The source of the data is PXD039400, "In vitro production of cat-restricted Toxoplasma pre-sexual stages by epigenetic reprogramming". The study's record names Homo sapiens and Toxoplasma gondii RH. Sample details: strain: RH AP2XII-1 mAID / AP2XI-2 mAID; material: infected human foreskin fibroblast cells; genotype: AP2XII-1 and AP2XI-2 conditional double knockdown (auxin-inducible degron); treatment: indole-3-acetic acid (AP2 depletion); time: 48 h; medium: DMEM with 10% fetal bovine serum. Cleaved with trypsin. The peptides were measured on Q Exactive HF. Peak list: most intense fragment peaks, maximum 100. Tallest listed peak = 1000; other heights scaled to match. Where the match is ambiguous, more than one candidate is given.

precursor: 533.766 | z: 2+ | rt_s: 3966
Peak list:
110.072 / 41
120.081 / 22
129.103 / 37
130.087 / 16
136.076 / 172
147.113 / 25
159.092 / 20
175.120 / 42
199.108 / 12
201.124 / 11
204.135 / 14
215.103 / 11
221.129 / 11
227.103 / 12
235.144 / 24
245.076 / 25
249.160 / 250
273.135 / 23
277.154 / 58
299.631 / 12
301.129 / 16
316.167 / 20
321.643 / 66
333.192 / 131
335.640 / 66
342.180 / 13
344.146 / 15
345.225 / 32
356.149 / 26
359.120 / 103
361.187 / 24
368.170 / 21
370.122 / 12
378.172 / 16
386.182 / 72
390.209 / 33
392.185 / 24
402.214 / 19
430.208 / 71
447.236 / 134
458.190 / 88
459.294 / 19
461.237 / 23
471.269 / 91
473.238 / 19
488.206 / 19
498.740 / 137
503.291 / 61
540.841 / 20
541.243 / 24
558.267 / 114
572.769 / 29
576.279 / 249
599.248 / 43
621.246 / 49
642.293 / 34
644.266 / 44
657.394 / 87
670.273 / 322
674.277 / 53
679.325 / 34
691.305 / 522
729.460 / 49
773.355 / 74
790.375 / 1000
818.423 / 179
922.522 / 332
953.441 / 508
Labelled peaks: 790.375: y6 | 691.305: y5 | 953.441: y7 | 249.160: a2 | 576.279: y4 | 136.076: Imm-Y | 447.236: y3 | 333.192: y2 | 558.267: y4-H2O | 359.120: internal DEN | 458.190: internal VDEN | 773.355: y6-NH3 | 430.208: y3-NH3 | 277.154: b2 | 674.277: y5-NH3 | 129.103: y1-H2O | 147.113: y1 | 245.076: internal DE | 273.135: internal NW-CO | 316.167: y2-NH3 | 159.092: Imm-W | 473.238: b4-H2O | 130.087: y1-NH3 | 301.129: internal NW | 344.146: internal VDE | 215.103: internal VD
Leading candidate: IYVDENWK (prob. 99%)
Modified residues: none; Calculated monoisotopic mass: 1065.5131 Da; Share of listed intensity explained: 63%; Observed mass: 1065.517 Da; Residues the ladder does not order: none